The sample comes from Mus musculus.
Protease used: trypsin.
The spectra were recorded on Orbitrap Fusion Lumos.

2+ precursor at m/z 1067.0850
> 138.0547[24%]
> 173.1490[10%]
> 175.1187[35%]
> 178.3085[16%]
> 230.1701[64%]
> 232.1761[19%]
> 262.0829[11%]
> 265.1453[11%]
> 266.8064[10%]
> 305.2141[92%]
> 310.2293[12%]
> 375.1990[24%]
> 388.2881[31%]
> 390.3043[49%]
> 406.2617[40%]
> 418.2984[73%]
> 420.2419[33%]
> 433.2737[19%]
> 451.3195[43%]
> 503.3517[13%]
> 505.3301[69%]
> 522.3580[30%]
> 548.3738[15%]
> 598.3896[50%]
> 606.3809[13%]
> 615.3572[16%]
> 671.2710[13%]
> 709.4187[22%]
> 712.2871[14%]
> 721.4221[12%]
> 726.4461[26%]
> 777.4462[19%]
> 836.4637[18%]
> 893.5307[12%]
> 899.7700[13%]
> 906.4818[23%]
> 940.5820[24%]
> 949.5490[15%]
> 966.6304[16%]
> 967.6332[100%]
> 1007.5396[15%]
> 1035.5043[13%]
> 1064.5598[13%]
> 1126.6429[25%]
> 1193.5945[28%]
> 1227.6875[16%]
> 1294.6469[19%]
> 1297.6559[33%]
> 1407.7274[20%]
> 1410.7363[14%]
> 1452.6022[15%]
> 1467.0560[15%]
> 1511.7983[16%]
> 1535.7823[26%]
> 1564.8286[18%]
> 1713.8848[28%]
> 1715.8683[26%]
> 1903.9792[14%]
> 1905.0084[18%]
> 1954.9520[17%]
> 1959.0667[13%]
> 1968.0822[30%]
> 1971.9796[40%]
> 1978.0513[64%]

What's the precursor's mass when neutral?
Taking the proton mass 1.00728 off the m/z and then multiplying by 2 gives 2132.155 Da.

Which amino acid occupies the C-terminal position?
F, phenylalanine.

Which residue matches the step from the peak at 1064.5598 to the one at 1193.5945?
Gap of 129.0347 observed, consistent with residue mass 129.0426 for glutamate (E).

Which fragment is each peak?
  598.3896 y2
  726.4461 y3
  940.5820 y5
  1126.6429 y7
  1227.6875 y8
  1715.8683 y14
  418.2984 b1
  505.3301 b2
  606.3809 b3
  777.4462 b6
  906.4818 b7
  1007.5396 b8
  1064.5598 b9
  1193.5945 b10
  1294.6469 b11
  1407.7274 b12
  1535.7823 b13
  1968.0822 b14
  709.4187 y3-17
  390.3043 a1
  305.2141 tag ion

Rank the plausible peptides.
[TMTpro]-ISTGGGETGETLQK[TMTpro]F
Assignment confidence: almost certain, 99%
Next best: nothing close

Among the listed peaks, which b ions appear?
b1, b2, b3, b6, b7, b8, b9, b10, b11, b12, b13 and b14.